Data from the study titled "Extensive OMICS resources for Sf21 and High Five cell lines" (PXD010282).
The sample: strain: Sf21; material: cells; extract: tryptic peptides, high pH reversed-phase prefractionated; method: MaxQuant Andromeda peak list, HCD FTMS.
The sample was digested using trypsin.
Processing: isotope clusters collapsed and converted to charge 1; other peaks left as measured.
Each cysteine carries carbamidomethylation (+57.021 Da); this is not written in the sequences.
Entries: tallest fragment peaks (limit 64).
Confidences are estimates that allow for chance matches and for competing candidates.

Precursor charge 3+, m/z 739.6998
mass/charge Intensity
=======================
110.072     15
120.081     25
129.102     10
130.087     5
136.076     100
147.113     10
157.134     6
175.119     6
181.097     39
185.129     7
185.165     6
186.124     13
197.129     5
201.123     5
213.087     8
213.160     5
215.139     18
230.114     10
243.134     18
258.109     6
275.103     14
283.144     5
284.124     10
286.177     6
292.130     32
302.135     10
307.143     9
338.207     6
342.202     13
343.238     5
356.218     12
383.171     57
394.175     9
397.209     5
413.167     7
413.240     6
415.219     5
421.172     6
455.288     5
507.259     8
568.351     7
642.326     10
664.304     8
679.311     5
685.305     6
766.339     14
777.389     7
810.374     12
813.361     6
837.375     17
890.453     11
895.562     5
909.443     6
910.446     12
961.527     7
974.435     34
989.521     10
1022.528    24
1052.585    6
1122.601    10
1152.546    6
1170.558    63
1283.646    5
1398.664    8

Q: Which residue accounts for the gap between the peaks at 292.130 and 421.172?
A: Here the gap is 129.042, a match for glutamate (E) with its residue mass of 129.043.

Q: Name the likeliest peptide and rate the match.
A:
- YQETAILDIPVHASGDISCK	confident

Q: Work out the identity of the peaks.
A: {"immonium H": 110.072, "y1-H2O": 129.102, "y1-NH3": 130.087, "immonium Y": 136.076, "y1": 147.113, "internal-AI-CO": 157.134, "internal-AI": 185.129, "internal-PV": 197.129, "internal-IS": 201.123, "internal-QE-CO": 230.114, "internal-QE": 258.109, "b2-NH3": 275.103, "internal-ETA-H2O": 284.124, "internal-TAI": 286.177, "b2": 292.130, "internal-ETA": 302.135, "y2": 307.143, "internal-ILD": 342.202, "y3": 394.175, "internal-AILD": 413.240, "internal-ETAI": 415.219, "b3": 421.172, "internal-ILDI": 455.288, "y4": 507.259, "y12++": 642.326, "y6": 679.311, "y7": 766.339, "y8": 837.375, "y17-NH3++": 890.453, "y9": 974.435, "y11-H2O": 1152.546, "y11": 1170.558, "y12": 1283.646, "y13": 1398.664}

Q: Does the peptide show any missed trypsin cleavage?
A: Missed cleavages: none.